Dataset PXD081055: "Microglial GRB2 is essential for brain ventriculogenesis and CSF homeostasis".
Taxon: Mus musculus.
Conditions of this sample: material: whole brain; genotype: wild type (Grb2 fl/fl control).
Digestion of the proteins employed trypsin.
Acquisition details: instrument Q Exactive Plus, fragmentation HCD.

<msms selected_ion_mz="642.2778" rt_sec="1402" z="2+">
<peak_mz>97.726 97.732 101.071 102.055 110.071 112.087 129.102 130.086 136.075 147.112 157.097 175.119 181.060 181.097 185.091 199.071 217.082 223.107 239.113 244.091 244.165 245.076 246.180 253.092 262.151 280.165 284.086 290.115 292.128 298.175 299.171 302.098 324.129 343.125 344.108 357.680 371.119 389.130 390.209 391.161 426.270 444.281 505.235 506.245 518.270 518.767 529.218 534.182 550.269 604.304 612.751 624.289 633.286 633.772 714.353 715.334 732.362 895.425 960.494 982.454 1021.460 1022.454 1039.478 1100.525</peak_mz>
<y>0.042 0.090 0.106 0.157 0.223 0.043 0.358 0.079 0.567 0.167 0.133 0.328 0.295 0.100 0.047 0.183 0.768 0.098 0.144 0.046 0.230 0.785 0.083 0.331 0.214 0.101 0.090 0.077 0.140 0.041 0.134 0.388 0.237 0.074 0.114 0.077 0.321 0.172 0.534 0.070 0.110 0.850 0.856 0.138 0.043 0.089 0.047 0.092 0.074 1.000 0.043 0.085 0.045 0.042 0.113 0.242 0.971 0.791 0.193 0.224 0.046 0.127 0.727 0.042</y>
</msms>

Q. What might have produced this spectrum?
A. DEGSYQVDQSR (firm)

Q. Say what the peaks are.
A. y5 at 604.30, y6 at 732.36, y4 at 505.24, y7 at 895.43, b2 at 245.08, a2 at 217.08, y9 at 1039.48, immonium Y at 136.08, y3 at 390.21, b3 at 302.10, y1 at 175.12, b4-H2O at 371.12, y6-NH3 at 715.33, y8 at 982.45, y2 at 262.15, b4 at 389.13, immonium E at 102.06, internal-YQ at 292.13, y9-NH3 at 1022.45, y6-H2O at 714.35, immonium Q at 101.07, b5-H2O at 534.18, b3-H2O at 284.09, y6-H2O 2+ at 357.68, internal-DQ at 244.09, y9-H2O at 1021.46, immonium R-NH3 at 112.09